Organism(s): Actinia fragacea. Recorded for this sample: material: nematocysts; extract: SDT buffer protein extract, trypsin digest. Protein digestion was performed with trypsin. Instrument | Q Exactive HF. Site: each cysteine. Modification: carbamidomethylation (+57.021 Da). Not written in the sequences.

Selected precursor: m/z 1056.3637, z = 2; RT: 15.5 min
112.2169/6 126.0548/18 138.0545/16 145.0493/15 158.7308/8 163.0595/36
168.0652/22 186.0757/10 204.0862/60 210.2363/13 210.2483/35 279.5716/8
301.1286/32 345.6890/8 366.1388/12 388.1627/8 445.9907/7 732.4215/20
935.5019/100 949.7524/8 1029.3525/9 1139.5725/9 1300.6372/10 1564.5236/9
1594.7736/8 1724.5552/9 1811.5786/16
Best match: YHSCSGSSCGPNYCCCR - probable
Mass error: -2.1 ppm
Intensity explained: 16%
Bond coverage: 4 of 16
Protein match: Uncharacterized protein LOC116305687 (LOC116305687, A0A6P8IWL1)
Residues: 140-156
Interpreted peaks: b2 at 301.1286, b3 at 388.1627, y7 at 1029.3525, y13 at 1564.5236, y14 at 1724.5552, y15 at 1811.5786